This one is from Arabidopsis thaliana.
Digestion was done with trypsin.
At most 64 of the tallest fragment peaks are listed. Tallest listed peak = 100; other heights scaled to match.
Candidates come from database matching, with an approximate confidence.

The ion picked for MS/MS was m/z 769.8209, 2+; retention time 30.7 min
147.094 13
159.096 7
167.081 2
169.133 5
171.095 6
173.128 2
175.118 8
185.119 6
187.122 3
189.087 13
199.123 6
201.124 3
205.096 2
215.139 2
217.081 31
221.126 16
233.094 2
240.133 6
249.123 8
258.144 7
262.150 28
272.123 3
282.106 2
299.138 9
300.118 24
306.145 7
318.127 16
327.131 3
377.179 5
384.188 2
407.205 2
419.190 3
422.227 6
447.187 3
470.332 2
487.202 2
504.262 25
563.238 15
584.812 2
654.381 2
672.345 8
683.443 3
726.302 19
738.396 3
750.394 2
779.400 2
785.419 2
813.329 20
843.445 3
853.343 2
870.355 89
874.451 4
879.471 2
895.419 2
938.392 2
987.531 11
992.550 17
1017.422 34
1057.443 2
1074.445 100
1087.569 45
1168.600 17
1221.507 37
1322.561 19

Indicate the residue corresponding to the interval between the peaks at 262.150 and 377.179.
Observed 115.029, residue mass 115.027, matched to aspartate (D).

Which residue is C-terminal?
Arginine (R)

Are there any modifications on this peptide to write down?
None to report.

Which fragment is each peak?
175.118 y1 +R | 262.150 y2 +S | 377.179 y3 +D | 563.238 y5 +GE | 870.355 y8 +GSY | 1017.422 y9 +F | 1074.445 y10 +G | 1221.507 y11 +F | 1322.561 y12 +T | 217.081 b2 +SE | 318.127 b3 +T | 726.302 b7 | 813.329 b8 +S | 300.118 b3-H2O | 447.187 b4-H2O | 189.087 a2 | 205.096 int(FG) | 221.126 int(TF-CO) | 249.123 int(TF) | 306.145 int(TFG)

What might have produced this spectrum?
{"SETFGFGSYGEDSR": 0.99}

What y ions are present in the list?
y1, y2, y3, y5, y8, y9, y10, y11 and y12.

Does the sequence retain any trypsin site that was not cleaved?
No missed sites.

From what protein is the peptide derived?
N6-adenosine-methyltransferase non-catalytic subunit MTB (MTB, Q94AI4), residues 344 to 357; the same sequence is also encoded elsewhere (other genes: 3).